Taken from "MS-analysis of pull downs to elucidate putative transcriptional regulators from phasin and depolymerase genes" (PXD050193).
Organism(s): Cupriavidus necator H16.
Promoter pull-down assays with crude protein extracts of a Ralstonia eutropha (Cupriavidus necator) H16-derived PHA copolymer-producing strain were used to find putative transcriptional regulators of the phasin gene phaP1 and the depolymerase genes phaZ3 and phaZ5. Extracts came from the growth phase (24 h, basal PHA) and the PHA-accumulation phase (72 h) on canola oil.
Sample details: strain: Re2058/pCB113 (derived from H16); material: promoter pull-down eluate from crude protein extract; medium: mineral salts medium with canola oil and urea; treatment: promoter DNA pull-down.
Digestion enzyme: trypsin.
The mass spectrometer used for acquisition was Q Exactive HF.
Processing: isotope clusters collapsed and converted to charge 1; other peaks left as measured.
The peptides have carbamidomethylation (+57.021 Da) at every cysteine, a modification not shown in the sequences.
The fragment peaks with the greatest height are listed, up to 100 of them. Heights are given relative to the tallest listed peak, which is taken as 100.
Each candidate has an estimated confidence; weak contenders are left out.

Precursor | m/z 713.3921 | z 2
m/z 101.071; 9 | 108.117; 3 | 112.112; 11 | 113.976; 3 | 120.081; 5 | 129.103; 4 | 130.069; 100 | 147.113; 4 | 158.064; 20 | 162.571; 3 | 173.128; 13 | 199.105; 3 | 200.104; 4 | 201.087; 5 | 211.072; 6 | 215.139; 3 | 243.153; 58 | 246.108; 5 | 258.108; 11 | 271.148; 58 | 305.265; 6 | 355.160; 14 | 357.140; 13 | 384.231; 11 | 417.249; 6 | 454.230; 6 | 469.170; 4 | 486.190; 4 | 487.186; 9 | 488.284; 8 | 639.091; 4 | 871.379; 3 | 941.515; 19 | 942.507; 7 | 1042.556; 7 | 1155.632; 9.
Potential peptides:
- (+26.02)-MILTPEQVAAAQK, probability 85%
Mods: an acetaldehyde adduct on the N-terminus
Calculated mass: 1424.7697 Da
Precursor mass error: -0.1 ppm
Bond coverage: 7 of 12
Measured neutral mass: 1424.770 Da
Residues the ladder does not order: P5-V8, A10-Q12
Annotation: 101.071: imm Q, 129.103: y1-H2O, 130.069: a1, 147.113: y1, 158.064: b1, 200.104: int. AQ, 215.139: int. LT, 243.153: a2, 258.108: int. EQ, 271.148: b2, 355.160: int. PEQ, 384.231: b3, 417.249: y4, 454.230: int. PEQV, 488.284: y5, 941.515: y9, 1042.556: y10, 1155.632: y11